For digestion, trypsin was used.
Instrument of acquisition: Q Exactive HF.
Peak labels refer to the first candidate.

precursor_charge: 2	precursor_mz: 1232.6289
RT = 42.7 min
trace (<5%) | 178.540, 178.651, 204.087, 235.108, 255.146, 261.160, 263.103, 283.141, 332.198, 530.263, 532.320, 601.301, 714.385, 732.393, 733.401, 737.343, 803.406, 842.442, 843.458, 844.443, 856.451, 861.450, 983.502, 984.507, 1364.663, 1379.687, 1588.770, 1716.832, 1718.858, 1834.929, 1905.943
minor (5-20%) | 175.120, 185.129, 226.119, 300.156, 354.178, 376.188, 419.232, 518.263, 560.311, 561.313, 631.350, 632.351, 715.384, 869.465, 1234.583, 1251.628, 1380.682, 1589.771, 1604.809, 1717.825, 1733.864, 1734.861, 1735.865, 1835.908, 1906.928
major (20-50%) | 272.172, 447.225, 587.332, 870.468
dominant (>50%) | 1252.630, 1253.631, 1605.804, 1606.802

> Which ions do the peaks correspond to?
175.120 y1 | 185.129 b2 | 255.146 y2-NH3 | 272.172 y2 | 283.141 int QPG | 300.156 b3 | 332.198 int FLA | 354.178 int QPQ | 376.188 int LDF | 419.232 a4 | 447.225 b4 | 560.311 b5 | 587.332 y5 | 631.350 b6 | 714.385 b7-H2O | 715.384 y6 | 732.393 b7 | 842.442 b8-H2O | 869.465 y8 | 983.502 y9 | 984.507 y9 M+1 | 1251.628 y12 | 1379.687 y13 | 1380.682 y13 M+1 | 1604.809 y15

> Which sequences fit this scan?
  ALDFLATQPQQPGNNPGQPAFPR [99%]

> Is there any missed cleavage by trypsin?
Missed sites: 0.

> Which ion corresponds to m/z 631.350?
It is b6 at m/z 631.350: the first 6 residues (ALDFLA), charge 1+.

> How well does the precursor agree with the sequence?
The error is +5.6 ppm relative to the theoretical m/z of 1232.6220.

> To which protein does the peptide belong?
Endocuticle structural glycoprotein Abd-8 (Abd-8, A0A222NT99, Locusta migratoria), residues 126 to 148.